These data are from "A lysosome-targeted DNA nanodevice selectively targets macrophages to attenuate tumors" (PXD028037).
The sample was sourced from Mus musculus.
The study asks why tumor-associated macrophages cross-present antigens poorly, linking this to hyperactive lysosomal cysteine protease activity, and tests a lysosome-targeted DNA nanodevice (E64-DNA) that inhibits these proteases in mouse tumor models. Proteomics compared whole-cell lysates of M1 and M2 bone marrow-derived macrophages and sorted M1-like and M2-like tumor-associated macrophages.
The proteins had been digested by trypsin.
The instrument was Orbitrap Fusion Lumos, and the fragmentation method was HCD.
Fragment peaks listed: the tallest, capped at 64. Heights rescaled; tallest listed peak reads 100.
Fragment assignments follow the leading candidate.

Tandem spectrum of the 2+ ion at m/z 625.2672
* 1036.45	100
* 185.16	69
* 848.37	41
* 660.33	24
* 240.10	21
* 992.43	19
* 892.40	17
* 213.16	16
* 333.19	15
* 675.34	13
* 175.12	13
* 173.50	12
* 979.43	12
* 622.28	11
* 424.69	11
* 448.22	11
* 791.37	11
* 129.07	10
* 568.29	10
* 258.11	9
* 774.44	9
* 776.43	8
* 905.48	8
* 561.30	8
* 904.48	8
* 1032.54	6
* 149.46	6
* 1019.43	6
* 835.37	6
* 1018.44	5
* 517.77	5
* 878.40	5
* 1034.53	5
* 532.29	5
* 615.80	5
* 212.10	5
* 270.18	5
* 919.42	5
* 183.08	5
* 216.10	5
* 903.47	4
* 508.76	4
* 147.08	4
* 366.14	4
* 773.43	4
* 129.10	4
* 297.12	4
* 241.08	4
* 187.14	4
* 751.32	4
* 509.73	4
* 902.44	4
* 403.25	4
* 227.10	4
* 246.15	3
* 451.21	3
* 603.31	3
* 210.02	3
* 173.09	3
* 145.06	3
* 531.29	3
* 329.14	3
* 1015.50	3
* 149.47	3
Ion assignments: 175.12 (y1 +R); 622.28 (y4 +TC(+57.02)W); 751.32 (y5 +E); 848.37 (y6 +P); 424.69 (y6(2+)); 992.43 (y8 +GS); 258.11 (b2 +EQ); 240.10 (b2-H2O); 241.08 (b2-NH3); 297.12 (b3-H2O)
Peptide call: EQGSPETC(+57.02)WR
Reliability: very high
Mass error: +0.4 ppm
Matched intensity: 21%
Organism: Mus musculus
Measured neutral mass: 1248.520 Da
Residues whose order the peaks leave open: E1-Q2, G3-S4, T7-W9
Likely also present: VIGSGC(+57.02)NLDSAR (2+, m/z 624.80): 213.16 (b2); 246.15 (y2); 270.18 (b3); 333.19 (y3); 448.22 (y4); 561.30 (y5); 675.34 (y6); 835.37 (y7); 892.40 (y8); 979.43 (y9); 1036.45 (y10)